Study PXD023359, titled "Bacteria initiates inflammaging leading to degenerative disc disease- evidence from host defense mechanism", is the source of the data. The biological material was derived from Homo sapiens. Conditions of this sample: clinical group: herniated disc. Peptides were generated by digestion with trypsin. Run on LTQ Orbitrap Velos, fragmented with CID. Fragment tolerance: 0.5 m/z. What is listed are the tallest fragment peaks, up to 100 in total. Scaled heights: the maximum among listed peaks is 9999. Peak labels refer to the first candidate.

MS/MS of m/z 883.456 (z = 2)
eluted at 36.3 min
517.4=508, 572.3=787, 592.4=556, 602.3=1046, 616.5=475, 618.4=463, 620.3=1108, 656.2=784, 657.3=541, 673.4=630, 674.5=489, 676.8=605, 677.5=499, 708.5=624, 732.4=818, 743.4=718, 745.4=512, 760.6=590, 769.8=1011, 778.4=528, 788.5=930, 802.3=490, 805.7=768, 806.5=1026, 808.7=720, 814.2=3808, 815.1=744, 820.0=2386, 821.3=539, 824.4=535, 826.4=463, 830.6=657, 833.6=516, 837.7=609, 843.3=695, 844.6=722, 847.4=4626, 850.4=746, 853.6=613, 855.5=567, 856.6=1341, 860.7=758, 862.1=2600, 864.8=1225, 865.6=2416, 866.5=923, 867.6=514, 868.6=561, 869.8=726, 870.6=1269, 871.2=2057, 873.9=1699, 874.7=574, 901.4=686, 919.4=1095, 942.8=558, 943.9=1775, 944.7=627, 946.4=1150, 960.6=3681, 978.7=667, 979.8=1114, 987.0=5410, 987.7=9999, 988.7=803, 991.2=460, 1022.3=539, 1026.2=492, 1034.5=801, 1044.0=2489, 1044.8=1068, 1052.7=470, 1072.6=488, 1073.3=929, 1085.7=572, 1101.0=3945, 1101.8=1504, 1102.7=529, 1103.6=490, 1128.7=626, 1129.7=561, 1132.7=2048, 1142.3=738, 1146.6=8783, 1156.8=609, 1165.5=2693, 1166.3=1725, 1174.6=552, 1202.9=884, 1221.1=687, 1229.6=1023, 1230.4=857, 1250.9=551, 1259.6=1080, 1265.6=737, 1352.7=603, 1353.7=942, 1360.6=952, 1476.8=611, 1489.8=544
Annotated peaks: 517.4 [y4], 618.4 [y5 +T], 732.4 [y6 +N], 847.4 [y7 +D], 960.6 [y8 +L], 1146.6 [y9 +W], 1259.6 [y10 +L], 1360.6 [y11 +T], 1489.8 [y12 +E], 620.3 [b5], 806.5 [b6 +W], 919.4 [b7 +L], 1034.5 [b8 +D], 1476.8 [b12], 602.3 [b5-18], 788.5 [b6-18], 592.4 [a5], 778.4 [a6]
Putative IDs:
- YLETLWLDNTNLE(me)K, 85%
Mods: methylation on E13 | Molecular formula: C81H124N18O26 | Theoretical neutral mass: 1764.8934 Da | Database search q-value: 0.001 | Protein: Chondroadherin (CHAD, O15335) | Protein's organism: Homo sapiens | Precursor neutral mass: 1764.897 Da | Order not fixed by the main ion series: Y1-L2, N11-L12, E13-K14